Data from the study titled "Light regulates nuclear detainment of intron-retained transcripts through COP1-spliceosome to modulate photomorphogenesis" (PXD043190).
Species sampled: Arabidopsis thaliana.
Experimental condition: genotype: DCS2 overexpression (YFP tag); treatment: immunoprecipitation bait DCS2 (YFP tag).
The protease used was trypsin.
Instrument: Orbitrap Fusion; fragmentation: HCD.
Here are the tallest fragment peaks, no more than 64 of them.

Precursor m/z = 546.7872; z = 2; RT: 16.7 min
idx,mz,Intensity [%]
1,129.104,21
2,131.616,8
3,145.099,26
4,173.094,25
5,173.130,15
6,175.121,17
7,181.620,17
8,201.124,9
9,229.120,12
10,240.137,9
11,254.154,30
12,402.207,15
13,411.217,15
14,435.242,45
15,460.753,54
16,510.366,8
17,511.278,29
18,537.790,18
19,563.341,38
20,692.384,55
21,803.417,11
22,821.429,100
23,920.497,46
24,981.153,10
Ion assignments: a2+ (145.10) | b2+ (173.09) | y1+ (175.12) | int. VE (229.12) | b3-H2O+ (254.15) | y6++ (411.22) | y3+ (435.24) | y7++ (460.75) | y8++ (511.28) | p-H2O++ (537.79) | y4+ (563.34) | y5+ (692.38) | y6-H2O+ (803.42) | y6+ (821.43) | y7+ (920.50)
Best hit: ATVEEKPYR (99%)
Mods: none | Molecular formula: C48H77N13O16 | Calculated mass: 1091.5611 Da | Mass error: -1.2 ppm | Matched intensity: 82%